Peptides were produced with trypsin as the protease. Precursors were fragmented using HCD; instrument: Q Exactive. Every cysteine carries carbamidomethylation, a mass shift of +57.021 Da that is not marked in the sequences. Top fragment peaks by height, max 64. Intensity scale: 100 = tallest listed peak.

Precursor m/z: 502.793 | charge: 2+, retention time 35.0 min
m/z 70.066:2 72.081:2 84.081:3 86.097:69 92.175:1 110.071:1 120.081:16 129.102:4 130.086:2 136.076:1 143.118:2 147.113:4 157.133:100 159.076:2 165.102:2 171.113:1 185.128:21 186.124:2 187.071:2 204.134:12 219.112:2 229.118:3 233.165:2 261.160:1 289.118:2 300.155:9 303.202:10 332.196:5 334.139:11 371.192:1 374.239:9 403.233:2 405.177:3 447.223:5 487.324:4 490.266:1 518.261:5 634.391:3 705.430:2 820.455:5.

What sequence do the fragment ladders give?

At charge 2+, a precursor m/z of 502.793 gives a neutral mass of 1003.571 Da.

The y-ion series, read from the C-terminus, with a start of 19.018 (water plus a proton):
y1 147.113: +128.095 = K
y2 204.134: +57.021 = G
y3 303.202: +99.068 = V
y4 374.239: +71.037 = A
y5 487.324: +113.085 = L/I
y6 634.391: +147.067 = F
y7 705.430: +71.039 = A
y8 820.455: +115.025 = D
What remains between the final y ion and the whole peptide (MH+)? 184.12 = a gap that fits A + L/I (order open)

Series: b; read from: N-terminus; start: a proton (1.007):
b2 185.128: +184.121 = a gap that fits A + L/I (order open)
b3 300.155: +115.027 = D
b4 371.192: +71.037 = A
b5 518.261: +147.069 = F

From these steps alone: <184.121>DAFLAVGK. L stands for leucine or isoleucine, which have the same mass.

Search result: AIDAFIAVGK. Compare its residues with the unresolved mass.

The gap of 184.121 is AI, calculated 184.121.
Its calculated mass is 1003.570 Da, and the precursor gives 1003.571.

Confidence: firm, 99%
Annotated peaks: 147.113 (y1), 204.134 (y2), 303.202 (y3), 374.239 (y4), 487.324 (y5), 634.391 (y6), 705.430 (y7), 820.455 (y8), 185.128 (b2), 300.155 (b3), 371.192 (b4), 518.261 (b5), 129.102 (y1-H2O), 130.086 (y1-NH3), 186.124 (y2-H2O), 157.133 (a2), 490.266 (a5), 143.118 (int(AV-CO)), 159.076 (int(DA-CO)), 171.113 (int(AV)), 187.071 (int(DA)), 219.112 (int(AF)), 229.118 (int(ID)), 233.165 (int(FI-CO)), 261.160 (int(FI)), 332.196 (int(AFI)), 334.139 (int(DAF)), 403.233 (int(AFIA)), 447.223 (int(IDAF)), 72.081 (imm V), 84.081 (imm K-NH3), 86.097 (imm L/I), 120.081 (imm F)